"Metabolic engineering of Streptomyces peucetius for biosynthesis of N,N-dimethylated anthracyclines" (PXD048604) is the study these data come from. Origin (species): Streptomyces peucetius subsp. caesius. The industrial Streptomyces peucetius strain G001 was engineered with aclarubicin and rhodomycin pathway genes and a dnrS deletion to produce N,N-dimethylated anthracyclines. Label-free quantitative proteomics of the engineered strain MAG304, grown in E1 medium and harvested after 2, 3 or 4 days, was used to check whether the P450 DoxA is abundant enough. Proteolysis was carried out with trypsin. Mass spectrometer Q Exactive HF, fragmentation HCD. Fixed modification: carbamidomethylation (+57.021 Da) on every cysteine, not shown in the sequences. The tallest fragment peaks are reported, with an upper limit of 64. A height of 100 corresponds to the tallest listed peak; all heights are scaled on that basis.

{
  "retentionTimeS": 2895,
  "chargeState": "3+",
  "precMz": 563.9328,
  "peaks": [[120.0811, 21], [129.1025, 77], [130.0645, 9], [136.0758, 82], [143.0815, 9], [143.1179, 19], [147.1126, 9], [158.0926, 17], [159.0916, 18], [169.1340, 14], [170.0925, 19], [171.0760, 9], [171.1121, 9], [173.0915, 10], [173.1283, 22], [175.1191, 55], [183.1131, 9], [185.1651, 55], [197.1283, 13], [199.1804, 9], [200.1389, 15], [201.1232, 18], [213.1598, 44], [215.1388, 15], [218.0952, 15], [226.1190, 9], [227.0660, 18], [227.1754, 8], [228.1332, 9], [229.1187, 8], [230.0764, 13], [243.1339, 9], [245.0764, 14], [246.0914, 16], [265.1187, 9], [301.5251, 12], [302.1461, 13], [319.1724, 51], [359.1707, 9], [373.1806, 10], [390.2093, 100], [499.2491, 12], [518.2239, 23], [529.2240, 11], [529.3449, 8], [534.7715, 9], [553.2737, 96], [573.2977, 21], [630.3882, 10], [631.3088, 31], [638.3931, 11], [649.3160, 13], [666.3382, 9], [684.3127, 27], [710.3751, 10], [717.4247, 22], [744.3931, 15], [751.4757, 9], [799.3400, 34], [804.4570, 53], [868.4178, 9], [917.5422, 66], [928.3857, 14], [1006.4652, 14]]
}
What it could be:
1. EYKDLIEDMYAGSR: 99%
Modified residues: none; Calculated mass: 1688.7716 Da; Precursor error: +2.9 ppm; Intensity explained: 49%; Bonds covered: 8 of 13; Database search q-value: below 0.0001; Observed mass: 1688.777 Da; Residues whose order the peaks leave open: E1-L5, G12-S13
Peaks accounted for: 390.2093 -> y4 | 553.2737 -> y5 | 136.0758 -> Imm-Y | 175.1191 -> y1 | 319.1724 -> y3 | 799.3400 -> y7 | 631.3088 -> b5-H2O | 684.3127 -> y6 | 518.2239 -> b4-H2O | 201.1232 -> int DL-CO | 227.0660 -> int ED-H2O | 158.0926 -> y1-NH3 | 744.3931 -> b6-H2O | 215.1388 -> int IE-CO | 1006.4652 -> b8 | 245.0764 -> int ED | 928.3857 -> y8 | 302.1461 -> y3-NH3 | 649.3160 -> b5 | 373.1806 -> y4-NH3 | 199.1804 -> int LI-CO | 265.1187 -> a2 | 243.1339 -> int IE | 227.1754 -> int LI | 229.1187 -> int DL